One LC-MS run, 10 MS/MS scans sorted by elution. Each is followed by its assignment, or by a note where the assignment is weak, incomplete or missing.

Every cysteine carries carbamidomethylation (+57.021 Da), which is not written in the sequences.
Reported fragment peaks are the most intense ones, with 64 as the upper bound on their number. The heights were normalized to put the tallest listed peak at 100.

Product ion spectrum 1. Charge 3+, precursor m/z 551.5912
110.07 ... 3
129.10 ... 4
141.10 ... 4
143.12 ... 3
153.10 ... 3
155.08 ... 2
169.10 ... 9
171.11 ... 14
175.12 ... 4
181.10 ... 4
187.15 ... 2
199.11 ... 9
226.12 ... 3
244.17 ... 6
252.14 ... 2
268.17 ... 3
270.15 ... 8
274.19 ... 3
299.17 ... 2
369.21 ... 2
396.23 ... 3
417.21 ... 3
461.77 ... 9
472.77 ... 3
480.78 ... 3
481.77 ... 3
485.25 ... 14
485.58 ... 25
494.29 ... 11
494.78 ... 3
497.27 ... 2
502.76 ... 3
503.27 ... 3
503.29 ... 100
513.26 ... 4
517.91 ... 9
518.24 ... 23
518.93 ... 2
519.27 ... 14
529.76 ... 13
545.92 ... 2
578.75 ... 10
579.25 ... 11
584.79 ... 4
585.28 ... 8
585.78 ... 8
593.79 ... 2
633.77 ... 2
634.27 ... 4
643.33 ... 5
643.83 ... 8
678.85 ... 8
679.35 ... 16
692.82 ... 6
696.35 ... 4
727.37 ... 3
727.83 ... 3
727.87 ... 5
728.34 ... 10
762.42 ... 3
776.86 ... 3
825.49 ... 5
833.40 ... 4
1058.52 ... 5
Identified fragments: y1 (175.12); y2 (274.19); y9^2 (578.75); y12^2 (727.83); y13^3 (517.91); b2 (199.11); b3 (270.15); b4 (369.21); b5 (497.27); y6-98 (696.35); y7-98 (833.40); y7-98^2 (417.21); y9-98 (1058.52); y9-98^2 (529.76); y10-98^2 (593.79); y10-18^2 (633.77); y10-17^2 (634.27); y11-98^2 (643.33); y12-98^2 (678.85); y13-98^2 (727.37); b2-18 (181.10); b3-18 (252.14); a2 (171.11); precursor-98^3 (518.93); internal PAV (268.17); internal AVQ (299.17); internal PAVQ (396.23); Imm-H (110.07); y9^2 M+1 (579.25); y11-98^2 M+1 (643.83)
Candidate: TPAVQPQHS(ph)HESVR
Conf.: tentative, 50%
Alternatives: TPAVQPQHSHES(ph)VR, tentative, 45%

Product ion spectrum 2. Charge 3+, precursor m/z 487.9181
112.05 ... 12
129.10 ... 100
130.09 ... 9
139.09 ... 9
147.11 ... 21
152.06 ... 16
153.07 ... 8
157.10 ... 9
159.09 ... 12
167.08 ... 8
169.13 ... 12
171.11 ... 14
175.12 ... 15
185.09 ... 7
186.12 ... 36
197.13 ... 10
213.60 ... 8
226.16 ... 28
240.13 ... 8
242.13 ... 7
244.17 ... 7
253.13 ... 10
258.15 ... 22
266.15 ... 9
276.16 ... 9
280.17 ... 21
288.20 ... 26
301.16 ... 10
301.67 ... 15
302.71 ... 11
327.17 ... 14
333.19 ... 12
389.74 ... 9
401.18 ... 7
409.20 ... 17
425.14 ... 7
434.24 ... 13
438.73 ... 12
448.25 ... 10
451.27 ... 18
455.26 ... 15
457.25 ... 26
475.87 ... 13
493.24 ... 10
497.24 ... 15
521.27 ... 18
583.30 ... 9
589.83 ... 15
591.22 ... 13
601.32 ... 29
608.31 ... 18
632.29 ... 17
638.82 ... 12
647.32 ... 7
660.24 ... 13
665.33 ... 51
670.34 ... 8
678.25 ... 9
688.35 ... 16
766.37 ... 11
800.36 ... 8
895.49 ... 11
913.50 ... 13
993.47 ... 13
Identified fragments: y1 (147.11); y2 (276.16); y5 (601.32); y5^2 (301.16); y6 (688.35); y8 (913.50); y8^2 (457.25); y11^2 (638.82); b2 (186.12); y1-18 (129.10); y1-17 (130.09); y2-18 (258.15); y6-18 (670.34); y8-18 (895.49); y8-18^2 (448.25); y11-98^2 (589.83); b5-98 (451.27); precursor-98^3 (455.26)
Candidate: GKS(ph)PVPKSPVEEK
Conf.: fairly confident, 95%
Alternatives: none in contention
Chemical formula: C61H105N16O23P
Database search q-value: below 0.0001

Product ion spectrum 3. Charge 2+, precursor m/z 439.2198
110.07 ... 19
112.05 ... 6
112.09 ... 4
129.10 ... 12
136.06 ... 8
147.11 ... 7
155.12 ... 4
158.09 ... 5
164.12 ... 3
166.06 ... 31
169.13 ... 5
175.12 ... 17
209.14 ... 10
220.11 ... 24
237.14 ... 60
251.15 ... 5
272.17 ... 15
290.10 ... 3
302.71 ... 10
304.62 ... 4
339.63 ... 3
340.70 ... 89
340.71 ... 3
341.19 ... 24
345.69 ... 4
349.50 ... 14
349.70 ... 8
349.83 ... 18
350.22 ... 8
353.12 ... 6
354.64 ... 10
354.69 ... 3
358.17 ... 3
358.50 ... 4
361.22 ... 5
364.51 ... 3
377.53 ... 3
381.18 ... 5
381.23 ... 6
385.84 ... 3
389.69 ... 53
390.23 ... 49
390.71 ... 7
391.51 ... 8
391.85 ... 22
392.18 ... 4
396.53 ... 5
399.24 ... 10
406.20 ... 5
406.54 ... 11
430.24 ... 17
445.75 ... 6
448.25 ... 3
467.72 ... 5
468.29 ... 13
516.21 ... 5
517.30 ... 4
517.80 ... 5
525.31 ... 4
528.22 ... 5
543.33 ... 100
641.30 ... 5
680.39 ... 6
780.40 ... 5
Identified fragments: y1 (175.12); y3 (361.22); y4 (528.22); y5 (641.30); y6^2 (389.69); b2 (237.14); b3 (350.22); y1-17 (158.09); y4-98 (430.24); y5-98 (543.33); y6-98 (680.39); y6-98^2 (340.70); a2 (209.14); precursor-98^2 (390.23); internal HI (251.15); Imm-H (110.07); Imm-R-17 (112.09)
Candidate: VHIS(ph)SVR
Conf.: confident, 98%
Alternatives: none in contention
Chemical formula: C34H61N12O13P
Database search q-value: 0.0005

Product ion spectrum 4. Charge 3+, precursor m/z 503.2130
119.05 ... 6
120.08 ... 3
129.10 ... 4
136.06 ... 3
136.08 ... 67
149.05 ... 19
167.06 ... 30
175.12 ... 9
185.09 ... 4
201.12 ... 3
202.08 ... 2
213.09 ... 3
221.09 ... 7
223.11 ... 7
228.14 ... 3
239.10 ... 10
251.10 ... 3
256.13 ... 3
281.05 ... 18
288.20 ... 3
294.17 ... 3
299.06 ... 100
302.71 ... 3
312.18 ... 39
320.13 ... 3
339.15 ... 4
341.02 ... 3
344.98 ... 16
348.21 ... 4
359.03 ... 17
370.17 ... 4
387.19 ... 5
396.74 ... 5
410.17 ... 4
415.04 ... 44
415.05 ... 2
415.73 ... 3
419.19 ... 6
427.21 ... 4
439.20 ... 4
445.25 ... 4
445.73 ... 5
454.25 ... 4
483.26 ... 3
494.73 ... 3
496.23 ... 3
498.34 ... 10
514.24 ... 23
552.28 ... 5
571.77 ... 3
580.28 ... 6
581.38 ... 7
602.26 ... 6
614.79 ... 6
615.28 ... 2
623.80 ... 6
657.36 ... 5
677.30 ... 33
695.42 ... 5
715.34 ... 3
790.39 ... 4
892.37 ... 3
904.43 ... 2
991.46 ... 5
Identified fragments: y1 (175.12); y2 (312.18); y3 (427.21); y4 (514.24); y5 (677.30); y5^2 (339.15); y6 (790.39); y7 (904.43); y8 (991.46); y8^2 (496.23); b2 (251.10); y2-18 (294.17); y10-98^2 (580.28); y11-98^2 (623.80); b3-98 (320.13); b4-98 (419.19); a2 (223.11); Imm-Y (136.08)
Candidate: YSS(ph)VSNIYSDHR
Conf.: confident, 98%
Alternatives: none in contention
Chemical formula: C61H91N18O25P
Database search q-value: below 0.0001

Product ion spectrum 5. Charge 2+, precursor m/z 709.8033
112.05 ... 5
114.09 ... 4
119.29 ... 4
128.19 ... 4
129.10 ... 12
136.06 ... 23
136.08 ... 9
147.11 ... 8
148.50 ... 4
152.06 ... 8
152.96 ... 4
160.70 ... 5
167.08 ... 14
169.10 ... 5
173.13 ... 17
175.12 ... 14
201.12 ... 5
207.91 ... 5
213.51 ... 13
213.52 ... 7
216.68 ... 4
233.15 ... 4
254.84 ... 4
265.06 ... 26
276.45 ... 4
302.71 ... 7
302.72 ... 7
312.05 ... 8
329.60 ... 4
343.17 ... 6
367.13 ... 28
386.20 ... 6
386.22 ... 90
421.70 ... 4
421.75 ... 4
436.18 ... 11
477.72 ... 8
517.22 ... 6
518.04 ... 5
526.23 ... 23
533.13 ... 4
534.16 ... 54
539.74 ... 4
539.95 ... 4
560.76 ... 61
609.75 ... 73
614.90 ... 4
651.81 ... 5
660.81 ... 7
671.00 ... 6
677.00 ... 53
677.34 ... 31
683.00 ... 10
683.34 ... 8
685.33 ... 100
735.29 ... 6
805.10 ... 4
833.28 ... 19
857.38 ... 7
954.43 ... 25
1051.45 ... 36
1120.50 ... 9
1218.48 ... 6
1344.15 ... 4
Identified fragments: y1 (175.12); y4 (386.22); y7 (685.33); y7^2 (343.17); y9 (857.38); y10 (954.43); y10^2 (477.72); y12 (1218.48); y12^2 (609.75); b2 (201.12); y12-98 (1120.50); y12-98^2 (560.76); a2 (173.13); precursor-98^2 (660.81); internal PS(ph) (265.06); internal PS(ph)PGD (534.16)
Candidate: SLPS(ph)PGDPSDPGGR
Conf.: fairly confident, 90%
Alternatives: none in contention
Chemical formula: C55H88N17O25P
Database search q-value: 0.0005

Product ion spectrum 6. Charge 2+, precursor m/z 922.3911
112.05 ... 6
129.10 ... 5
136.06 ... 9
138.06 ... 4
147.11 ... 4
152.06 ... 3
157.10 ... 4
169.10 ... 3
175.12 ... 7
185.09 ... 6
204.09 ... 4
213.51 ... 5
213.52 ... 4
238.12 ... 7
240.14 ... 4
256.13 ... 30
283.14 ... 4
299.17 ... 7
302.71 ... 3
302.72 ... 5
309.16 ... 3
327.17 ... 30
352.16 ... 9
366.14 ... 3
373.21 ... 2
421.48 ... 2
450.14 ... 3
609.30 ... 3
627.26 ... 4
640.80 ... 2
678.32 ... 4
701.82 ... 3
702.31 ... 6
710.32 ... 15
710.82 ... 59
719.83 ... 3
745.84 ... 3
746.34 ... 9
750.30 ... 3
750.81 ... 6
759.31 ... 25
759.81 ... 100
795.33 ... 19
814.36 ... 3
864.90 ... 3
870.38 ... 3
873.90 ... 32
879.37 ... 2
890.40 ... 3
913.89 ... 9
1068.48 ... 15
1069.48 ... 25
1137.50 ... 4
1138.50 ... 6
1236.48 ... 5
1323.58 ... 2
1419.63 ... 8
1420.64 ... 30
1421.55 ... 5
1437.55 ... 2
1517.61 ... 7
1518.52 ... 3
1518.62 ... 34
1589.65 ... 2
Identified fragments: y1 (175.12); y4 (627.26); y7 (870.38); y9 (1068.48); y13 (1517.61); y13^2 (759.31); b2 (185.09); b3 (256.13); b4 (327.17); b7 (609.30); y10-98 (1137.50); y13-98 (1419.63); y13-98^2 (710.32); y13-18^2 (750.30); y14-98^2 (745.84); b3-18 (238.12); b4-18 (309.16); b8-98 (678.32); a2 (157.10); a4 (299.17); internal PAA (240.14); internal PGQ (283.14); internal PGQS(ph) (450.14)
Candidate: SPAAPGQS(ph)PTGSVCYER
Conf.: confident, 99%
Alternatives: none in contention
Chemical formula: C73H115N22O30PS
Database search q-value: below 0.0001

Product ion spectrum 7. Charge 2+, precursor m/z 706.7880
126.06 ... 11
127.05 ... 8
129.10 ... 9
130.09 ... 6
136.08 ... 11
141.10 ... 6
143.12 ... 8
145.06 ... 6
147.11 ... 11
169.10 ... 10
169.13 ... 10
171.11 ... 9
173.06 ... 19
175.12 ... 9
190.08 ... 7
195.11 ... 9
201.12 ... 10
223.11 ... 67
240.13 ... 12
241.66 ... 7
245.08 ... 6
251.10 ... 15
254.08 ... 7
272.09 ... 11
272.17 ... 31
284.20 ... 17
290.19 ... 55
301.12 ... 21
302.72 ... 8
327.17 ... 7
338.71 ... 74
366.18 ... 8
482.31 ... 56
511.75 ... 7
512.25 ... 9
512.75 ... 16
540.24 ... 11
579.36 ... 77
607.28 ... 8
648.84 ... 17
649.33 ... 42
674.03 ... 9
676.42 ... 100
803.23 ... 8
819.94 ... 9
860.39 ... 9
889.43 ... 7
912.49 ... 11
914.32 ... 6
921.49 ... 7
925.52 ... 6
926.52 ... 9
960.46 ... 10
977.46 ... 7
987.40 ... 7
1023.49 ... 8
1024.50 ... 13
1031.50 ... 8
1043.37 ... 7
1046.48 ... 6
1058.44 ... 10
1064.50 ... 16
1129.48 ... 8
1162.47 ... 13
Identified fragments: y1 (147.11); y5 (607.28); y10 (1162.47); b2 (251.10); y1-18 (129.10); y1-17 (130.09); y9-98 (977.46); y10-98 (1064.50); a2 (223.11); Imm-Y (136.08)
Candidate: SYSS(ph)TSIEEAMK
Conf.: doubtful, 35%
Alternatives: SYSST(ph)SIEEAMK, doubtful, 25%; SYSSTS(ph)IEEAMK, doubtful, 20%; SYS(ph)STSIEEAMK, doubtful, 10%

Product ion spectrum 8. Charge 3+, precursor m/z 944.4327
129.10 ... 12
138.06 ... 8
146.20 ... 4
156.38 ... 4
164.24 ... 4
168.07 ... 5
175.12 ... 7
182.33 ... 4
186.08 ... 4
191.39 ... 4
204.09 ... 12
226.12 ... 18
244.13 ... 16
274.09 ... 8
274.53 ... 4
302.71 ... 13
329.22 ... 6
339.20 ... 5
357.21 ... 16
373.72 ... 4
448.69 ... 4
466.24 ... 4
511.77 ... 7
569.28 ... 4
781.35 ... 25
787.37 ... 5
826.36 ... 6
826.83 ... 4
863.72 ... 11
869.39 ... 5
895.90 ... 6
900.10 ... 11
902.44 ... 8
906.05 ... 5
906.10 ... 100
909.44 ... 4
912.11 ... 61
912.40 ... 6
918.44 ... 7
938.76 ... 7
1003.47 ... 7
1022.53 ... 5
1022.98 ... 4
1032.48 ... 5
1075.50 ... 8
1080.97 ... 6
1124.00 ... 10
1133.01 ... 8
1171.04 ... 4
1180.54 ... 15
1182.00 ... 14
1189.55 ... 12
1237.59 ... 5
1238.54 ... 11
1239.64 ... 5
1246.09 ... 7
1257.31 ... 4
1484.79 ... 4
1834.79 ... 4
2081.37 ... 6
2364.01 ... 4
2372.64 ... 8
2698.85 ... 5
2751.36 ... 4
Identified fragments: y1 (175.12); y4 (466.24); y7 (781.35); y8 (909.44); y9 (1022.53); y9^2 (511.77); y10^2 (569.28); b3 (244.13); b4 (357.21); b3-18 (226.12); b4-18 (339.20); a4 (329.22); precursor-17^3 (938.76)
Candidate: GSVILDSGHLSTASSS(ph)DDLKGEEGSFR
Conf.: doubtful, 25%
Alternatives: GSVILDSGHLSTAS(ph)SSDDLKGEEGSFR, doubtful, 20%; GSVILDSGHLSTASS(ph)SDDLKGEEGSFR, doubtful, 20%; GSVILDSGHLS(ph)TASSSDDLKGEEGSFR, doubtful, 10%

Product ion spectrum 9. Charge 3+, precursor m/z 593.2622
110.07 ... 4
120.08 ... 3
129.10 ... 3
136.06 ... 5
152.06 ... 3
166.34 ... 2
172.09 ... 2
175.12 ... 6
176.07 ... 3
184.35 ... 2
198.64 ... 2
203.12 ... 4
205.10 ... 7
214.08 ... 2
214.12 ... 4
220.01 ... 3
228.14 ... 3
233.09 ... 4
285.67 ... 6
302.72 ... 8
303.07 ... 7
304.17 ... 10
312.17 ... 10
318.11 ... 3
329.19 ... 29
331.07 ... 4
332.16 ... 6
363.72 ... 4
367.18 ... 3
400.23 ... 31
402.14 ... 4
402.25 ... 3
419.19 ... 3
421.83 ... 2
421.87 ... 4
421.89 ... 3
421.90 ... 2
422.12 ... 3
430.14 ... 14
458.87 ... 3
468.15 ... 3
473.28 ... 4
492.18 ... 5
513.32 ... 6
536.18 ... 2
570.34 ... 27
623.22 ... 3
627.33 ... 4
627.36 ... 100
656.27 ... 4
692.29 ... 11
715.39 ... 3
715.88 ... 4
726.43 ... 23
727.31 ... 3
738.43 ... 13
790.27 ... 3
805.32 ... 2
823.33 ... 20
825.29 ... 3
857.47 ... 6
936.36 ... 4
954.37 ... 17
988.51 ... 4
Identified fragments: y1 (175.12); y3 (329.19); y4 (400.23); y5 (513.32); y6 (570.34); y6^2 (285.67); y7 (627.36); y8 (726.43); y8^2 (363.72); y9 (857.47); y10 (988.51); b2 (331.07); b3 (430.14); b7 (790.27); y3-17 (312.17); b2-98 (233.09); b3-98 (332.16); b4-98 (419.19); b7-98 (692.29); b8-98 (823.33); b9-98 (954.37); a2 (303.07); a3 (402.14); internal VGG (214.12); internal GGL (228.14); internal GEM (318.11)
Candidate: S(ph)YVSSGEMMVGGLAPGR
Conf.: confident, 99%
Alternatives: none in contention
Chemical formula: C71H117N20O27PS2
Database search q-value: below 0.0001

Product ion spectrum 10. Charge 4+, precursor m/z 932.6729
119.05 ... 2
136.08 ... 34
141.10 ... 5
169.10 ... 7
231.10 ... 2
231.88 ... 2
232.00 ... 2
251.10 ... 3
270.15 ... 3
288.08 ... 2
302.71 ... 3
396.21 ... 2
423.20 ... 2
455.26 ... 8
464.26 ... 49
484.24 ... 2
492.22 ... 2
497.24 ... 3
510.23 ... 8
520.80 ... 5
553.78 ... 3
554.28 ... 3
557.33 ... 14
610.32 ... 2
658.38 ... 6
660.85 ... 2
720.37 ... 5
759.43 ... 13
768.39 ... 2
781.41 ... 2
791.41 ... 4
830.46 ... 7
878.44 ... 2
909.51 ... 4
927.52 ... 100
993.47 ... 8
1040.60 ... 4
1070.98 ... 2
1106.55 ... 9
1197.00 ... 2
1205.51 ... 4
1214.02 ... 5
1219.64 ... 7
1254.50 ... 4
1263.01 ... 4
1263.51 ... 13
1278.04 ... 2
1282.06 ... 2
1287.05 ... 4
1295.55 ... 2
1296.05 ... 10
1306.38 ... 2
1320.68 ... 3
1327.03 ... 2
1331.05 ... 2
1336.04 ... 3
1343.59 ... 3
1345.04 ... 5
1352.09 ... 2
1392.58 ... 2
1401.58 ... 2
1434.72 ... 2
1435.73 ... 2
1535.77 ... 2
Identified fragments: y5 (557.33); y6 (658.38); y7 (759.43); y8 (830.46); y9 (927.52); y9^2 (464.26); y10 (1040.60); y10^2 (520.80); b4 (423.20); b5 (510.23); b7 (720.37); b8 (791.41); b8^2 (396.21); b9 (878.44); b10 (993.47); b10^2 (497.24); b11 (1106.55); b11^2 (553.78); b12 (1219.64); b12^2 (610.32); b13 (1320.68); b13^2 (660.85); b14 (1434.72); b15 (1535.77); b15^2 (768.39); b24^2 (1263.01); y9-18 (909.51); y9-18^2 (455.26); b5-18 (492.22); b24-98^2 (1214.02); b24-17^2 (1254.50); b25-98^2 (1295.55); b25-17^2 (1336.04); b26-98^2 (1352.09); b26-17^2 (1392.58); internal PA-28 (141.10); internal PA (169.10); internal PAT (270.15); internal GDD (288.08); internal PLASD (484.24); Imm-Y (136.08); b11^2 M+1 (554.28); b14 M+1 (1435.73)
Candidate: GHDLSPLASDILTNTS(ph)GSM(ox)DEGDDYLPATTPALEK
Conf.: tentative, 50%
Alternatives: GHDLSPLASDILTNTSGS(ph)M(ox)DEGDDYLPATTPALEK, tentative, 45%

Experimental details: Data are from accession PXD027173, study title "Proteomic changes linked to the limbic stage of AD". Taxonomy: Homo sapiens. Postmortem brain regions affected in the limbic stage of Alzheimer's disease (Braak III-IV) were compared with control brains by global proteomics, acetylation stoichiometry and phosphoproteomics. The regions are total hippocampus, CA1, entorhinal cortex and perirhinal cortex. Only 7 runs are deposited here, all from Alzheimer's disease tissue, mostly phosphoproteome runs. Recorded for this sample: material: brain tissue, perirhinal cortex; clinical group: Alzheimer's disease (Braak stage III-IV); extract: Fe(III)-IMAC phosphopeptide enrichment. The digest was prepared with trypsin. How were the spectra acquired? On Q Exactive HF, using HCD.